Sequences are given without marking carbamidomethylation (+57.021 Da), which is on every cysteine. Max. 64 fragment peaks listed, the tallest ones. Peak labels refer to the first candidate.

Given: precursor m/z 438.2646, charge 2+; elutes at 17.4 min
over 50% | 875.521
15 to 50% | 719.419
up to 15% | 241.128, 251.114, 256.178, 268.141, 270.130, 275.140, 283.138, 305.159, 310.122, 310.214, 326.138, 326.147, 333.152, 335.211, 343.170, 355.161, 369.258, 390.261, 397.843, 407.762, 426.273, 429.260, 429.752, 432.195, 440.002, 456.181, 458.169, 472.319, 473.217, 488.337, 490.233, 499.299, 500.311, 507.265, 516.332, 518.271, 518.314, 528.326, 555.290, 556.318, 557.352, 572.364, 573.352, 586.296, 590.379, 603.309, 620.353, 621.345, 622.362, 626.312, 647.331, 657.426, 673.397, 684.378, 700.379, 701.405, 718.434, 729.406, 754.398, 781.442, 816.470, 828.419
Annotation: b2 (256.178), y3-NH3 (343.170), b3 (369.258), prec-H2O^2 (429.260), prec-NH3^2 (429.752), a4 (488.337), y4-NH3 (490.233), b4-NH3 (499.299), y4 (507.265), b4 (516.332), b5-NH3 (556.318), b5 (573.352), y5 (620.353), b6-NH3 (684.378), b6 (701.405), y6 (719.419), prec (875.521)
Putative peptide: RVLFGQR (0.99)
Theoretical neutral mass: 874.5137 Da; Intensity explained: 66%; Backbone bonds with an ion: 6 of 6; From protein: Glutathione S-transferase (CCNA_02516, A0A0H3CAQ4); Species: Caulobacter vibrioides; Precursor neutral mass: 874.515 Da

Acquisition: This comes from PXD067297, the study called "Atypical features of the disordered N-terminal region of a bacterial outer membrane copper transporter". The sample was prepared from Caulobacter vibrioides NA1000. Sample conditions: strain: NA1000; medium: PYE. The proteins underwent trypsin digestion. Instrument: timsTOF Pro.